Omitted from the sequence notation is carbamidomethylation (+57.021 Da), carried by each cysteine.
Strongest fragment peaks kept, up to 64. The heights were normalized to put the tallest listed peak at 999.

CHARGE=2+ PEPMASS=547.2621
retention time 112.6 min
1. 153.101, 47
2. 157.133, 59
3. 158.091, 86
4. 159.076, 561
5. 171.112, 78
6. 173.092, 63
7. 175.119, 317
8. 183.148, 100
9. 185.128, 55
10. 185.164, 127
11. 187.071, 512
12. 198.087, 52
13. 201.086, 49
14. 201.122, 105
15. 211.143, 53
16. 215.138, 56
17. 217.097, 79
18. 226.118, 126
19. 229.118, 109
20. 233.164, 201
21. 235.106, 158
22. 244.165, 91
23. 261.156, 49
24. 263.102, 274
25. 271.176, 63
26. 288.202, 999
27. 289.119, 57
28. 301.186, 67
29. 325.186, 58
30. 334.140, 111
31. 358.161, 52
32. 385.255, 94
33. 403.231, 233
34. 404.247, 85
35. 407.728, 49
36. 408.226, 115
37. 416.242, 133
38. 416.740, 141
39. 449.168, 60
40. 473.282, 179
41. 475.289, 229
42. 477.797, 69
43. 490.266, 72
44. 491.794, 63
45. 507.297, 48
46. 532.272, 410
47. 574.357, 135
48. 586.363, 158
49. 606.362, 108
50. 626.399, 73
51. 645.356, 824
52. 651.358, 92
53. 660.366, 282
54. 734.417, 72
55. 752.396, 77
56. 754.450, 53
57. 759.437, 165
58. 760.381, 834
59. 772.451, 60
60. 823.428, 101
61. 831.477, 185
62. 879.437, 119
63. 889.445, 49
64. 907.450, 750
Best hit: GEFDLEDLR (99%)
Mods: none; Calculated monoisotopic mass: 1092.5088 Da; Error: +0.8 ppm; Explained intensity: 60%; Bond coverage: 7 of 8; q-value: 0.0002; Protein's organism: Aquifex aeolicus; Observed mass: 1092.510 Da; Cleavage: one end was not made by the enzyme; Residues whose order the peaks leave open: G1-E2
What each peak is:
  158.09 y1-NH3+
  159.08 a2+
  175.12 y1+
  187.07 b2+
  201.12 DL-CO internal
  229.12 DL internal
  235.11 FD-CO internal
  263.10 FD internal
  271.18 y2-NH3+
  288.20 y2+
  334.14 b3+
  358.16 DLE internal
  403.23 y3+
  449.17 b4+
  532.27 y4+
  645.36 y5+
  760.38 y6+
  889.45 y7-H2O+
  907.45 y7+

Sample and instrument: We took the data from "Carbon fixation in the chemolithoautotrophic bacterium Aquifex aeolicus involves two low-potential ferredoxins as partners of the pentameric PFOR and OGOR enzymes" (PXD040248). The biological source of the sample is Aquifex aeolicus. Sample conditions: strain: VF5; material: cells; medium: SME mineral medium with thiosulfate under H2/CO2; time: late exponential phase; extract: total protein extract (5% SDS), S-Trap digestion. The digesting enzyme was trypsin. Fragmentation: HCD; instrument: Q Exactive.